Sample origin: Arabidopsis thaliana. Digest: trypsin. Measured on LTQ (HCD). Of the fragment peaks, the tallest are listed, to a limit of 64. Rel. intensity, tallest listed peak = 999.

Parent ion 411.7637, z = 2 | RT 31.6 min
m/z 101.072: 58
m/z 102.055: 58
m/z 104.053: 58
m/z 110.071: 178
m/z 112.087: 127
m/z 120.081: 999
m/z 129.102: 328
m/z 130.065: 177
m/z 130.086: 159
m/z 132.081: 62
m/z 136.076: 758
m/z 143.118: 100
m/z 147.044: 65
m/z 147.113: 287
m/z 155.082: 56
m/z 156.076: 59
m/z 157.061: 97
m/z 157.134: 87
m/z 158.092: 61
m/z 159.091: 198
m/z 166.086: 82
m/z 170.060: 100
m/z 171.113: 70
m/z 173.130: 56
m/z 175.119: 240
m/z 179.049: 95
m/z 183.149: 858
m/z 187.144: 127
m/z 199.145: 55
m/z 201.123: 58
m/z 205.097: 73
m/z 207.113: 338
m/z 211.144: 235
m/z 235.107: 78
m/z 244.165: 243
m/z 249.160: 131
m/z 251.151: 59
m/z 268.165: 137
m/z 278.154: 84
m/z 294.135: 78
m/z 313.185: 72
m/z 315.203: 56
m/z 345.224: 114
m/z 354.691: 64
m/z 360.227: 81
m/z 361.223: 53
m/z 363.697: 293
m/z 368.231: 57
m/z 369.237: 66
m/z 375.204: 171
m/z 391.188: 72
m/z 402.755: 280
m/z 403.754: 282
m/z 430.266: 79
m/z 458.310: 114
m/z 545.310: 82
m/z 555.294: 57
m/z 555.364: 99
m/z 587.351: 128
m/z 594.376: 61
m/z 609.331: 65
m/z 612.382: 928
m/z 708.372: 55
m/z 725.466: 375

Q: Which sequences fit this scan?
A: PLGPLGLR
Probability: 99%

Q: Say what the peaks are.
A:
y1 175.119
y3 345.224
y4 458.310
y5 555.364
y6 612.382
y7 725.466
b2 211.144
b3 268.165
y1-NH3 158.092
a2 183.149
precursor-H2O++ 402.755
Imm-R-NH3 112.087

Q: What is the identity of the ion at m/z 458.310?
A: The m/z 458.310 peak is y4, meaning the last 4 residues (LGLR), charge 1+.

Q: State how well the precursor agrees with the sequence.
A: The error is +0.6 ppm, given a calculated m/z of 411.7634.

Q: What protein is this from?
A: Exocyst complex component EXO84B (EXO84B, Q9LTB0), residues 647 to 654; it is shared, with other genes numbering 3.

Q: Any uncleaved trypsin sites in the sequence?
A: Count: 0.